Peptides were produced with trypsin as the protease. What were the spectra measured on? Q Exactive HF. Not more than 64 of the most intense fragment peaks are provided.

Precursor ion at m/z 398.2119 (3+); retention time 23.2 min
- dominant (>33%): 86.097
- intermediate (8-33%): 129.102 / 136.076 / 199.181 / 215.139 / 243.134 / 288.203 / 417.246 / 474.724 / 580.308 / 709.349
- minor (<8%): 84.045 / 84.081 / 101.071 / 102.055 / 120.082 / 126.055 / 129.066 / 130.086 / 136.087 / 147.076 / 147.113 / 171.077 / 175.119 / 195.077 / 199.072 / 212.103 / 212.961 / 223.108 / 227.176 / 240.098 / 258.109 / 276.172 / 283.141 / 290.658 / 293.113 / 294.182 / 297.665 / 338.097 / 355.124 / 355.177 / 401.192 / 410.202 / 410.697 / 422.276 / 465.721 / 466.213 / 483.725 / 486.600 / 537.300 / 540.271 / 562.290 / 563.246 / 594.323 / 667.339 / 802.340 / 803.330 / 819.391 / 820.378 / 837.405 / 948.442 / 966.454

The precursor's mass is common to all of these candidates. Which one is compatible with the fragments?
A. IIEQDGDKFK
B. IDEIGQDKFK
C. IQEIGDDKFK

Candidate A: IIEQDGDKFK. b and y ions matched: 13 for A, 5 for B and 7 for C.

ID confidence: 0.99
Peak assignments:
imm L/I: 86.097
a2: 199.181
y8-H2O^2: 474.724
int. IE-CO: 215.139
y1-H2O: 129.102
y6: 709.349
int. IE: 243.134
int. EQ-H2O: 240.098
y5: 594.323
y1: 147.113
imm E-H2O: 84.045
y9^2: 540.271
y7-NH3: 820.378
imm E: 102.055
y3: 422.276
y7-NH3^2: 410.697
imm K-NH3: 84.081
y2: 294.182
y8^2: 483.725
y1-NH3: 130.086
y7-H2O^2: 410.202
y7: 837.405
b2: 227.176
y8: 966.454
imm Q: 101.071
imm F: 120.082
y5^2: 297.665
y7-H2O: 819.391
y4: 537.300
int. EQ: 258.109
y2-H2O: 276.172
y6^2: 355.177
y8-H2O: 948.442